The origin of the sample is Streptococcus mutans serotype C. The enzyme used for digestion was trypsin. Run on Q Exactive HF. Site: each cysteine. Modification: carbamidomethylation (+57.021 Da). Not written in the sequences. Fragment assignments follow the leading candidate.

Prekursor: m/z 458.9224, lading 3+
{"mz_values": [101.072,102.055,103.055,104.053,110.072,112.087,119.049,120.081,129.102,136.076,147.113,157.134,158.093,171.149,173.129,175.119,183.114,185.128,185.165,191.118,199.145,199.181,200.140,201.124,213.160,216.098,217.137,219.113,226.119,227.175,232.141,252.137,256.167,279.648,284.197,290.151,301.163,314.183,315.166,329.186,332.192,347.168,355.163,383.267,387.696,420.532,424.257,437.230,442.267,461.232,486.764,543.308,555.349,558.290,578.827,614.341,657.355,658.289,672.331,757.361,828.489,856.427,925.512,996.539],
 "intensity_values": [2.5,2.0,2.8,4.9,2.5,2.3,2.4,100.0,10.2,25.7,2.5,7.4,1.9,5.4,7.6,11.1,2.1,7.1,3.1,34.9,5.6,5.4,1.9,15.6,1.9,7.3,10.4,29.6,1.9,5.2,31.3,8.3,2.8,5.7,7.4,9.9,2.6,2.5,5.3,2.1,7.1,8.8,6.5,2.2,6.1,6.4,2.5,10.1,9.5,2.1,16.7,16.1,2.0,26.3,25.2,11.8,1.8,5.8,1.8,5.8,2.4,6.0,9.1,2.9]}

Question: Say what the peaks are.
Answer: 101.07 imm. Q; 102.06 imm. E; 129.10 y1-18; 136.08 imm. Y; 147.11 y1; 199.18 a2; 227.18 b2; 279.65 y5^2+; 314.18 y3-18; 315.17 y3-17; 329.19 y6^2+; 332.19 y3; 424.26 b4-18; 442.27 b4; 461.23 y4; 555.35 b5; 558.29 y5; 657.36 y6

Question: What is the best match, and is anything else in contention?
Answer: {"IISQIYVPEQGK": 0.90}

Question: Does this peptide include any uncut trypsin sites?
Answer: There are none.

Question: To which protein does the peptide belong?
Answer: ABC transporter ATP-binding protein (rgpDc, O82876), residues 76 to 87.

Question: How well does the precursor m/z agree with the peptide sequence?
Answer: The calculated value is m/z 458.9258, and the resulting error is -7.3 ppm.